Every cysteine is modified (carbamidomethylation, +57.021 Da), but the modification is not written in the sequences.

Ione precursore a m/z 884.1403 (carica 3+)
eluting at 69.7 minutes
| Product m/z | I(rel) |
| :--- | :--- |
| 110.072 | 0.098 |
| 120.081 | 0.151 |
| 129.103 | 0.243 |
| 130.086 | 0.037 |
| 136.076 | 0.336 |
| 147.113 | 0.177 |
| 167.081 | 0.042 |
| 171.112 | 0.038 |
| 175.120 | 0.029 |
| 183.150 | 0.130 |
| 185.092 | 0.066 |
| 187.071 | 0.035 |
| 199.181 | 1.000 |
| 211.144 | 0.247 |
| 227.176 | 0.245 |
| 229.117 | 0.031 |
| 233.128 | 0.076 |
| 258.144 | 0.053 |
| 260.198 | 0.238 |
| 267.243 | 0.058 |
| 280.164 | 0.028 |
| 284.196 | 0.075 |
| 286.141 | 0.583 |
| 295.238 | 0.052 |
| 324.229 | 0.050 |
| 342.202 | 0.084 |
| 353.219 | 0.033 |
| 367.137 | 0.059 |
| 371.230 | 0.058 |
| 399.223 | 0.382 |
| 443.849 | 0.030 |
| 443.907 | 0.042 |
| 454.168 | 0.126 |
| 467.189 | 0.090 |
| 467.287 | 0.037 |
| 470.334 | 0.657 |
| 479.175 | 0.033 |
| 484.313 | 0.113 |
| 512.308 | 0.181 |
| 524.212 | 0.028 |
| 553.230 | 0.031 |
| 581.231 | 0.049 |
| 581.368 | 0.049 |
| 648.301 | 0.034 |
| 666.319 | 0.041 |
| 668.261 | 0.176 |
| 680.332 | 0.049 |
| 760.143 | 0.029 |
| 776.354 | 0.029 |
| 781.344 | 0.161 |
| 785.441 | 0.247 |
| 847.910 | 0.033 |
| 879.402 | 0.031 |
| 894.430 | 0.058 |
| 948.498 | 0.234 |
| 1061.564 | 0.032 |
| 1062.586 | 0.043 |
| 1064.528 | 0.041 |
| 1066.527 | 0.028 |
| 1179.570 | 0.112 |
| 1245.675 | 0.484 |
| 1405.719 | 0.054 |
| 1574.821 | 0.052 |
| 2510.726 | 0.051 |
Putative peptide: LIDGLILSGGHDVDPSLYGEEPLLK
P(correct): 90%
Could also be: none close
Modified residues: none
Formula: C120H192N28O39
Bond coverage: 10 of 24
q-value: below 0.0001
Neutral mass: 2649.399 Da
Order taken from the database: I6-D14, P15-L17, G19-E21, P22-L23
What each peak is:
- imm H, 110.072
- y1-H2O+, 129.103
- y1-NH3+, 130.086
- imm Y, 136.076
- y1+, 147.113
- internal PS-H2O, 167.081
- internal GL, 171.112
- internal PL-CO, 183.150
- internal PS, 185.092
- internal GE, 187.071
- a2+, 199.181
- internal PL, 211.144
- b2+, 227.176
- internal ID, 229.117
- internal LSG, 258.144
- y2+, 260.198
- internal GLI, 284.196
- internal IDG, 286.141
- internal PLL, 324.229
- b3+, 342.202
- internal GGHD, 367.137
- a4+, 371.230
- b4+, 399.223
- internal HDVD, 467.189
- y4+, 470.334
- internal YGEE, 479.175
- a5+, 484.313
- b5+, 512.308
- y5-H2O+, 581.368
- y7+, 785.441
- y15-NH3++, 847.910
- y8+, 948.498
- y11+, 1245.675
- b14+, 1405.719

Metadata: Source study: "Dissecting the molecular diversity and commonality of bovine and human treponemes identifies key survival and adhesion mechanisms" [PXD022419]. The sample: material: cell pellet. Digestion of the proteins employed trypsin. Acquisition instrument: Q Exactive.